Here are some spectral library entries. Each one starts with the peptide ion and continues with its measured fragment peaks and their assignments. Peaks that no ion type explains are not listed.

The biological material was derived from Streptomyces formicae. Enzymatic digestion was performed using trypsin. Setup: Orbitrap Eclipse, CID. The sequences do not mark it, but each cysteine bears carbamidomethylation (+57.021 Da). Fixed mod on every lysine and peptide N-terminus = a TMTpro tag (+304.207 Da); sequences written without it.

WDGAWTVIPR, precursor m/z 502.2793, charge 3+
(272.164,19.2%) (y2);
(385.248,81.6%) (y3);
(386.222,82.0%) (y6++);
(386.719,23.7%) (y6++ isotope);
(484.320,100.0%) (y4);
(585.377,65.1%) (y5);
(734.391,89.4%) (b4);
(771.451,13.2%) (y6);
(920.450,12.3%) (b5)
Assignment confidence: 0.99